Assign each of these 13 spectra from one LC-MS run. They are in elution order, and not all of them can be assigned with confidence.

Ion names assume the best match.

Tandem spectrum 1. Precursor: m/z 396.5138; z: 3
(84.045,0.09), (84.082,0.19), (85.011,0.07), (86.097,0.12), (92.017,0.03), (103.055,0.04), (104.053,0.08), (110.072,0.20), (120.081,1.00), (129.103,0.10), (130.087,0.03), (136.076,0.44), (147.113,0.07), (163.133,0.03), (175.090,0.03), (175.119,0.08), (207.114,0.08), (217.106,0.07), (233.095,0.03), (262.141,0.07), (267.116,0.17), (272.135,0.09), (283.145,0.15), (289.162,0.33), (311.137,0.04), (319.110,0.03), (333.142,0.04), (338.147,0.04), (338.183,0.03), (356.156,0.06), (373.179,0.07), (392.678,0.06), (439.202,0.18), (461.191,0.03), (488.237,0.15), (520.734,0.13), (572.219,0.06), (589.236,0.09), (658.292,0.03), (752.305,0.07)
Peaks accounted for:
| m/z | ion |
|---|---|
| 104.053 | immonium M |
| 120.081 | immonium F |
| 136.076 | immonium Y |
| 175.119 | y_1 |
| 272.135 | y_2-NH3 |
| 283.145 | a_2 |
| 289.162 | y_2 |
| 311.137 | b_2 |
| 392.678 | b_6(2+) |
| 439.202 | y_7(2+) |
| 520.734 | y_8(2+) |
| 658.292 | y_5-NH3 |
Peptide: FYAMDRDNR
Confidence in the match: 99%

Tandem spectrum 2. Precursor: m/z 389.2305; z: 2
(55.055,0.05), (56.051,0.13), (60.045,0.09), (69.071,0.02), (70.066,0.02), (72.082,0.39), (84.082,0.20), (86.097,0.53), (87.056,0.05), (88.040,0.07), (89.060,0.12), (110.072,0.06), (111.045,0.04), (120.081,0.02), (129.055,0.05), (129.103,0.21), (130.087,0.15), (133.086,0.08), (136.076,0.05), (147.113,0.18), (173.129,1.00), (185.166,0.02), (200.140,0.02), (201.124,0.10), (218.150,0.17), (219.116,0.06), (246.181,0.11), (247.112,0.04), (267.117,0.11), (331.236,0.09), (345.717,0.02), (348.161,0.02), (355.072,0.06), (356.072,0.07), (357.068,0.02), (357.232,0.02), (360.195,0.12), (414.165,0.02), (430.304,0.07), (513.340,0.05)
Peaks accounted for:
| m/z | ion |
|---|---|
| 60.045 | a_1 |
| 72.082 | immonium V |
| 84.082 | immonium K-NH3 |
| 86.097 | immonium L/I |
| 129.103 | y_1-H2O |
| 130.087 | y_1-NH3 |
| 147.113 | y_1 |
| 173.129 | a_2 |
| 200.140 | y_2-H2O |
| 201.124 | b_2 |
| 218.150 | y_2 |
| 219.116 | int(M[Oxidation]V-CO) |
| 247.112 | int(M[Oxidation]V) |
| 331.236 | y_3 |
| 345.717 | y_6(2+) |
| 348.161 | b_3 |
| 357.232 | precursor-CH4SO(2+) |
| 360.195 | int(LM[Oxidation]V) |
| 430.304 | y_4 |
| 513.340 | y_5-CH4SO |
Peptide: SLM[Oxidation]VLAK
Confidence in the match: 99%

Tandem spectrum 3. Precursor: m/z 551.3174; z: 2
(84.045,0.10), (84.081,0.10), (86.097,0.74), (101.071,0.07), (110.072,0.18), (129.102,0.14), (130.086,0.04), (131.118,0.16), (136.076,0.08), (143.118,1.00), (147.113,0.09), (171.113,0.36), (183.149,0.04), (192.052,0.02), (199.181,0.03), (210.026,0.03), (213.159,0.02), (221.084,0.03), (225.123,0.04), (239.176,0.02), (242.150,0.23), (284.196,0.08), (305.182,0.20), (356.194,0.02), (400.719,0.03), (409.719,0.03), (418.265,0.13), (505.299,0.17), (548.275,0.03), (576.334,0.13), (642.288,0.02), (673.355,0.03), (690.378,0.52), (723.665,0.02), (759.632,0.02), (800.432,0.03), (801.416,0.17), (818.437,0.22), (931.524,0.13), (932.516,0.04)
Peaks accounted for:
| m/z | ion |
|---|---|
| 84.045 | immonium Q-NH3 |
| 84.081 | immonium K-NH3 |
| 86.097 | immonium L/I |
| 101.071 | immonium Q |
| 129.102 | y_1-H2O |
| 130.086 | y_1-NH3 |
| 143.118 | a_2 |
| 147.113 | y_1 |
| 171.113 | b_2 |
| 213.159 | int(VL) |
| 242.150 | int(LQ) |
| 284.196 | b_3 |
| 305.182 | y_3 |
| 356.194 | int(LQN) |
| 400.719 | y_8-H2O(2+) |
| 409.719 | y_8(2+) |
| 418.265 | y_4 |
| 505.299 | y_5 |
| 576.334 | y_6 |
| 673.355 | y_7-NH3 |
| 690.378 | y_7 |
| 800.432 | y_8-H2O |
| 801.416 | y_8-NH3 |
| 818.437 | y_8 |
| 931.524 | y_9 |
Peptide: AVLQNASLGTK
Confidence in the match: 99%

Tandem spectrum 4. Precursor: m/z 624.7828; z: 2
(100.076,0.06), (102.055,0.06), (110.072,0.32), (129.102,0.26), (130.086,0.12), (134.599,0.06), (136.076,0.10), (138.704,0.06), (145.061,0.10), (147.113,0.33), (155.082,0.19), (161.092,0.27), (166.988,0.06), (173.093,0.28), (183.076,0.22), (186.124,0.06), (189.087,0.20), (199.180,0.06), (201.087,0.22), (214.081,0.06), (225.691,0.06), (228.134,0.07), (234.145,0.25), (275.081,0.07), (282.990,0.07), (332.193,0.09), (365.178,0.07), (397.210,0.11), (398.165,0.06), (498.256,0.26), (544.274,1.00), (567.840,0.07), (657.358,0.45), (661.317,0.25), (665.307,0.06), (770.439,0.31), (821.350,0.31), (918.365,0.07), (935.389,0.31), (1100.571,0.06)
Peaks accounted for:
| m/z | ion |
|---|---|
| 102.055 | a_1 |
| 129.102 | y_1-H2O |
| 130.086 | y_1-NH3 |
| 136.076 | immonium Y |
| 147.113 | y_1 |
| 173.093 | a_2 |
| 183.076 | b_2-H2O |
| 201.087 | b_2 |
| 228.134 | int(LN) |
| 234.145 | y_2 |
| 275.081 | int(NC[Carbamidomethyl]) |
| 397.210 | y_3 |
| 498.256 | y_4 |
| 661.317 | y_5 |
| 821.350 | y_6 |
| 918.365 | y_7-NH3 |
| 935.389 | y_7 |
Peptide: EALNC[Carbamidomethyl]YTYSK
Confidence in the match: 99%

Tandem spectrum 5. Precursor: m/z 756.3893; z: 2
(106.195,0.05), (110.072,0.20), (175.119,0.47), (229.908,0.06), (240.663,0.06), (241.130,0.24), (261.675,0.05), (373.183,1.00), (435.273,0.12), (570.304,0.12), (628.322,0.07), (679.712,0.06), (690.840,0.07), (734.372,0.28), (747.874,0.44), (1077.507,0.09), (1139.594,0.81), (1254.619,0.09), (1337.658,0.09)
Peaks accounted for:
| m/z | ion |
|---|---|
| 110.072 | immonium H |
| 175.119 | y_1 |
| 241.130 | b_2-NH3 |
| 373.183 | b_3 |
| 435.273 | y_3 |
| 570.304 | y_10(2+) |
| 747.874 | precursor-NH3(2+) |
| 1077.507 | b_10 |
| 1139.594 | y_10 |
| 1254.619 | y_11 |
| 1337.658 | b_12 |
Peptide: TRDPNGAHVEFLR
Confidence in the match: 90%

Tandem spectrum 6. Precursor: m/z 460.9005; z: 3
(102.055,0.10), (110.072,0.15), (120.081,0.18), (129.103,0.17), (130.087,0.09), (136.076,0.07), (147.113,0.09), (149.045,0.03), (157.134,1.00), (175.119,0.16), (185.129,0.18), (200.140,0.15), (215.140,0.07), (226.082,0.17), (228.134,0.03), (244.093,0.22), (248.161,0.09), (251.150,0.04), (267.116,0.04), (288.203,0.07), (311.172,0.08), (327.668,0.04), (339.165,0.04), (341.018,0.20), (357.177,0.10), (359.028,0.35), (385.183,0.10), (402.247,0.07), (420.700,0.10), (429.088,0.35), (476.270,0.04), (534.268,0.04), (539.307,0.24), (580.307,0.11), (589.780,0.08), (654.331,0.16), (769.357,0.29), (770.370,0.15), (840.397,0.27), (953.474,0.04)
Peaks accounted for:
| m/z | ion |
|---|---|
| 102.055 | immonium E |
| 110.072 | immonium H |
| 157.134 | a_2 |
| 175.119 | y_1 |
| 185.129 | b_2 |
| 200.140 | int(NL-CO) |
| 226.082 | int(EN-H2O) |
| 228.134 | int(NL) |
| 244.093 | int(EN) |
| 288.203 | y_2 |
| 327.668 | y_5(2+) |
| 339.165 | int(IEN-H2O) |
| 357.177 | int(IEN) |
| 385.183 | y_6(2+) |
| 402.247 | y_3 |
| 420.700 | y_7(2+) |
| 534.268 | y_9(2+) |
| 539.307 | y_4 |
| 589.780 | y_10-H2O(2+) |
| 654.331 | y_5 |
| 769.357 | y_6 |
| 840.397 | y_7 |
| 953.474 | y_8 |
Peptide: AIENLADDHNIR
Confidence in the match: 99%

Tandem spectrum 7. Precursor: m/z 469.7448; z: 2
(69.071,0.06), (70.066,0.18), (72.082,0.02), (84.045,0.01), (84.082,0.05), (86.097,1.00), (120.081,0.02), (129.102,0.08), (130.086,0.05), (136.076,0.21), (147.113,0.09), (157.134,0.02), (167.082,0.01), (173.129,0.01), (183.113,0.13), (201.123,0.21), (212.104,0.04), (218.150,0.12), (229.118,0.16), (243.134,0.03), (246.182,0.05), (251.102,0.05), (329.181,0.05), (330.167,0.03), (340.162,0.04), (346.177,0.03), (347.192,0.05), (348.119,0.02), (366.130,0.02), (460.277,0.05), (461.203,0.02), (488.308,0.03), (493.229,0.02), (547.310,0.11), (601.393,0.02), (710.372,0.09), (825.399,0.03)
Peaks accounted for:
| m/z | ion |
|---|---|
| 84.045 | immonium E-H2O |
| 84.082 | immonium K-NH3 |
| 86.097 | immonium L/I |
| 129.102 | y_1-H2O |
| 130.086 | y_1-NH3 |
| 136.076 | immonium Y |
| 147.113 | y_1 |
| 201.123 | a_2 |
| 218.150 | y_2 |
| 229.118 | b_2 |
| 243.134 | int(LE) |
| 251.102 | int(YS) |
| 329.181 | y_3-H2O |
| 330.167 | y_3-NH3 |
| 347.192 | y_3 |
| 348.119 | int(DYS-H2O) |
| 366.130 | int(DYS) |
| 460.277 | y_4 |
| 461.203 | b_4-H2O |
| 493.229 | int(YSLE) |
| 547.310 | y_5 |
| 710.372 | y_6 |
| 825.399 | y_7 |
Peptide: IDYSLEAK
Confidence in the match: 99%

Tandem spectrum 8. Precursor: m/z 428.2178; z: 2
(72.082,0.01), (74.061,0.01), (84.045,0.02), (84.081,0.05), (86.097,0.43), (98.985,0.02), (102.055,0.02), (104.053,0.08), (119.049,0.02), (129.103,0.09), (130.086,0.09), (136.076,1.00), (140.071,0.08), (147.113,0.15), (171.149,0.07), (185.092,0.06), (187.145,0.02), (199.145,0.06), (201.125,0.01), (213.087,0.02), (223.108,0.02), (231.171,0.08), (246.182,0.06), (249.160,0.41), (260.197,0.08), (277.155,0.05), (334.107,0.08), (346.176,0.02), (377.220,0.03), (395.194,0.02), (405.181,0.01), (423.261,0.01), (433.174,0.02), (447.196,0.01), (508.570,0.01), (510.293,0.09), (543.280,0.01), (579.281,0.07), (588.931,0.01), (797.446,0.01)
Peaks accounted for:
| m/z | ion |
|---|---|
| 72.082 | immonium V |
| 84.081 | immonium K-NH3 |
| 86.097 | immonium L/I |
| 104.053 | immonium M |
| 129.103 | y_1-H2O |
| 130.086 | y_1-NH3 |
| 136.076 | immonium Y |
| 147.113 | y_1 |
| 201.125 | int(LS) |
| 246.182 | y_2 |
| 249.160 | a_2 |
| 277.155 | b_2 |
| 334.107 | int(SDM) |
| 346.176 | b_3-H2O |
| 377.220 | y_3 |
| 433.174 | int(SDMV) |
| 579.281 | y_5 |
Peptide: YLSDMVK
Confidence in the match: 90%

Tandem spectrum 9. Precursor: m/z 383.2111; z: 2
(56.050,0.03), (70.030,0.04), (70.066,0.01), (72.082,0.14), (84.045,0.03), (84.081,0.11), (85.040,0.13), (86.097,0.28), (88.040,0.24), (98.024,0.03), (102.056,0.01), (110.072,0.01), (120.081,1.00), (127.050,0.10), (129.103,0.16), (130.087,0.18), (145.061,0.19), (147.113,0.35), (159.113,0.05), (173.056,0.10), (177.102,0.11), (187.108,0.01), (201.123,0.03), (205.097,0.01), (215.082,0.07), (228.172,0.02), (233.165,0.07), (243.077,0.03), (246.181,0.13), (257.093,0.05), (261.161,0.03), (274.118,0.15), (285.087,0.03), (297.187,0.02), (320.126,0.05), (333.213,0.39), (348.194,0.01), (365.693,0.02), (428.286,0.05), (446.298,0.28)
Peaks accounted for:
| m/z | ion |
|---|---|
| 72.082 | immonium V |
| 84.081 | immonium K-NH3 |
| 86.097 | immonium L/I |
| 88.040 | a_1 |
| 120.081 | immonium F |
| 129.103 | y_1-H2O |
| 130.087 | y_1-NH3 |
| 145.061 | a_2 |
| 147.113 | y_1 |
| 159.113 | int(SV-CO) |
| 173.056 | b_2 |
| 177.102 | int(GF-CO) |
| 187.108 | int(SV) |
| 201.123 | int(LS) |
| 205.097 | int(GF) |
| 228.172 | y_2-H2O |
| 233.165 | int(FL-CO) |
| 246.181 | y_2 |
| 261.161 | int(FL) |
| 297.187 | y_5(2+) |
| 320.126 | b_3 |
| 333.213 | y_3 |
| 348.194 | int(FLS) |
| 428.286 | y_4-H2O |
| 446.298 | y_4 |
Peptide: DGFLSVK
Confidence in the match: 99%

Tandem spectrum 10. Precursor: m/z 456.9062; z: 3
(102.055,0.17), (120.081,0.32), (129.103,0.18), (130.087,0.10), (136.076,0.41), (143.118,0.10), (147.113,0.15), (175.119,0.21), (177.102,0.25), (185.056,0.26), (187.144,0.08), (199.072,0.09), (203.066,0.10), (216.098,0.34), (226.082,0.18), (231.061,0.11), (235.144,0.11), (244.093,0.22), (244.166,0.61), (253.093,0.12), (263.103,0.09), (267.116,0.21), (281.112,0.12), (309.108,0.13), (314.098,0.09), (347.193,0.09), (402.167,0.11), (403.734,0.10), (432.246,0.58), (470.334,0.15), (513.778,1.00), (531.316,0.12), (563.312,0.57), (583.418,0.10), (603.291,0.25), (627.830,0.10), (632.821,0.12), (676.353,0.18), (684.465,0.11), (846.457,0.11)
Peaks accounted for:
| m/z | ion |
|---|---|
| 102.055 | immonium E |
| 120.081 | immonium F |
| 136.076 | immonium Y |
| 175.119 | y_1 |
| 216.098 | a_2 |
| 226.082 | b_2-H2O |
| 244.093 | b_2 |
| 347.193 | y_5(2+) |
| 403.734 | y_6(2+) |
| 432.246 | y_7(2+) |
| 513.778 | y_8(2+) |
| 563.312 | y_9(2+) |
| 627.830 | y_10(2+) |
| 676.353 | y_5-NH3 |
| 846.457 | y_7-NH3 |
Peptide: NEVYGITFNRR
Confidence in the match: 99%

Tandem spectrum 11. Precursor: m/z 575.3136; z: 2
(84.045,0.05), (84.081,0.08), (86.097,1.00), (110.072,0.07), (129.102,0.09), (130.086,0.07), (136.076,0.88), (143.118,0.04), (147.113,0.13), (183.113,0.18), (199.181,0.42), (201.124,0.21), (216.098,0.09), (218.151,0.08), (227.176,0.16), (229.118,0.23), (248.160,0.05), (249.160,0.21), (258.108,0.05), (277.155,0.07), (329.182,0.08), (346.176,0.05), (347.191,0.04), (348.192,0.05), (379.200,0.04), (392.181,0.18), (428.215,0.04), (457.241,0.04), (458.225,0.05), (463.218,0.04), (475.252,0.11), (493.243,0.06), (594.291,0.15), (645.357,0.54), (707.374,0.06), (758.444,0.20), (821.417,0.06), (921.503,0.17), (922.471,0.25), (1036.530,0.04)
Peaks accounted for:
| m/z | ion |
|---|---|
| 84.045 | immonium E-H2O |
| 84.081 | immonium K-NH3 |
| 86.097 | immonium L/I |
| 129.102 | y_1-H2O |
| 130.086 | y_1-NH3 |
| 136.076 | immonium Y |
| 147.113 | y_1 |
| 201.124 | a_2 |
| 218.151 | y_2 |
| 229.118 | b_2 |
| 249.160 | int(YL-CO) |
| 258.108 | int(QE) |
| 277.155 | int(YL) |
| 329.182 | y_3-H2O |
| 347.191 | y_3 |
| 348.192 | int(YLA) |
| 392.181 | b_3 |
| 428.215 | int(AVQE) |
| 457.241 | y_4-H2O |
| 458.225 | y_4-NH3 |
| 463.218 | int(DYLA) |
| 475.252 | y_4 |
| 645.357 | y_6 |
| 758.444 | y_7 |
| 921.503 | y_8 |
| 1036.530 | y_9 |
Peptide: LDYLAVQEAK
Confidence in the match: 99%

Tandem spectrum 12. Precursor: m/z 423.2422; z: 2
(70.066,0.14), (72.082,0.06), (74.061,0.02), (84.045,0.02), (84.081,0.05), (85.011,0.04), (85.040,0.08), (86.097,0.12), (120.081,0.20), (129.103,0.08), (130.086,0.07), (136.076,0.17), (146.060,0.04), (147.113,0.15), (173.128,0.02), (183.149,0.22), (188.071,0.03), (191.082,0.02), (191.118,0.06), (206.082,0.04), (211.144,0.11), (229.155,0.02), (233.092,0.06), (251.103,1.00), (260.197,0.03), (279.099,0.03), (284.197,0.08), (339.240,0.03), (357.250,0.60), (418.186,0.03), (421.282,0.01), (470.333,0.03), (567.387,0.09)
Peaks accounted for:
| m/z | ion |
|---|---|
| 70.066 | immonium P |
| 84.081 | immonium K-NH3 |
| 86.097 | immonium L/I |
| 129.103 | y_1-H2O |
| 130.086 | y_1-NH3 |
| 136.076 | immonium Y |
| 147.113 | y_1 |
| 183.149 | int(PI-CO) |
| 211.144 | int(PI) |
| 251.103 | a_2 |
| 260.197 | y_2 |
| 279.099 | b_2 |
| 284.197 | y_5(2+) |
| 339.240 | y_3-H2O |
| 357.250 | y_3 |
| 421.282 | int(PIPL) |
| 470.333 | y_4 |
| 567.387 | y_5 |
Peptide: DYPIPLK
Confidence in the match: 65%
Runners-up: DYPIPIK (35%)
I/L variants: identical fragment masses.

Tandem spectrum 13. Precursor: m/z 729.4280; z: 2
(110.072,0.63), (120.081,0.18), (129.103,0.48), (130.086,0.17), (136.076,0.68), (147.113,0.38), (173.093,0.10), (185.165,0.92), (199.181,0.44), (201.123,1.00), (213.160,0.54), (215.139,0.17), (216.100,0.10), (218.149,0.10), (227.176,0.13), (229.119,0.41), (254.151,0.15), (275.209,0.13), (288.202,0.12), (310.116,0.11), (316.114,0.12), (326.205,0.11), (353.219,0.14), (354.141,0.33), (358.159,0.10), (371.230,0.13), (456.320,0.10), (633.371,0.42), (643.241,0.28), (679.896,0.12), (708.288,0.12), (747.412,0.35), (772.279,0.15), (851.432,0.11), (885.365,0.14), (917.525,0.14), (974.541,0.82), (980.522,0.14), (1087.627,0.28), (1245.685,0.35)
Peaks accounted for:
| m/z | ion |
|---|---|
| 120.081 | immonium F |
| 129.103 | y_1-H2O |
| 130.086 | y_1-NH3 |
| 147.113 | y_1 |
| 185.165 | a_2 |
| 213.160 | b_2 |
| 215.139 | int(TL) |
| 275.209 | y_2 |
| 353.219 | b_4-H2O |
| 371.230 | b_4 |
| 633.371 | y_5 |
| 679.896 | y_13(2+) |
| 747.412 | y_6 |
| 917.525 | y_8 |
| 974.541 | y_9 |
| 1087.627 | y_10 |
| 1245.685 | y_12 |
Peptide: VLGTLGGINPNFKK
Confidence in the match: 99%

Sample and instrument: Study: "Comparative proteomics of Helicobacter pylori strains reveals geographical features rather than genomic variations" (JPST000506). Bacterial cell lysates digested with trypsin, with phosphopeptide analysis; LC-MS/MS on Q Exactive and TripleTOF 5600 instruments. Conditions of this sample: organism: Helicobacter pylori. enzyme=trypsin.